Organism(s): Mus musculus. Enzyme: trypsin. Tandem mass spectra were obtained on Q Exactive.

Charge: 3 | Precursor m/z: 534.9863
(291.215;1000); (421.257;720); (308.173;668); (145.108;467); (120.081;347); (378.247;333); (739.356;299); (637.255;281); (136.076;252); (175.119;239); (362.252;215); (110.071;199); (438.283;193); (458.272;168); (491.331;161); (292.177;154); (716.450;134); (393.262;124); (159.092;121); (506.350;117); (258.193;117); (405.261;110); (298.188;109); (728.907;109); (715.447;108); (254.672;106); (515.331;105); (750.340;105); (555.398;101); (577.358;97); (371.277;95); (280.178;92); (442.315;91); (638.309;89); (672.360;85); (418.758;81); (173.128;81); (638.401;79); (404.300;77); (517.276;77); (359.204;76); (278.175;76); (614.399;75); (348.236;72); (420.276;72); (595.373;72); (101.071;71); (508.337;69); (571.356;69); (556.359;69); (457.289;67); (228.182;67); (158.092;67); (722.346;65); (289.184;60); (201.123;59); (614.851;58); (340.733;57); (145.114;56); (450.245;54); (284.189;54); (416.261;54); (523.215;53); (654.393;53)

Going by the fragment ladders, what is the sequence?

With m/z 534.9863 and charge 3+, the precursor has a neutral mass of 1601.937 Da.

The y ladder begins at 19.018 (water plus a proton) and is read from the C-terminus:
y1 291.215: +272.197 = K(+144.10)
y2 378.247: +87.032 = S
y3 491.331: +113.084 = L/I
y4 638.401: +147.070 = F
Beyond the last y ion, up to the whole peptide (MH+): 964.54 = a gap that this step does not resolve

b-ion series, N-terminus onward, starting at 1.007 (a proton):
b1 258.193: +257.186 = L/I with the terminal +144.10
b2 371.277: +113.084 = L/I
b3 508.337: +137.060 = H
b4 595.373: +87.036 = S

b 595.373 plus y 638.401 differs from the neutral mass plus two protons by 370.18 = a gap that this step does not resolve

These steps get as far as [+144.1021]-LLHS{370.18}FLSK[+144.1021], leaving the gaps open. Read L as L or I.

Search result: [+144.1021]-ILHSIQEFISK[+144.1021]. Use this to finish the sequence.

370.18: IQE, 370.185 by calculation
The peptide's calculated mass is 1601.938 Da.

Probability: 99%
Labelled peaks: 291.215 y1; 378.247 y2; 491.331 y3; 638.401 y4; 258.193 b1; 371.277 b2; 508.337 b3; 254.672 b3^2+; 595.373 b4; 298.188 b4^2+; 418.758 b6^2+; 577.358 b4-H2O; 289.184 b4-H2O^2+; 101.071 imm Q; 110.071 imm H; 120.081 imm F; 145.108 cleaved tag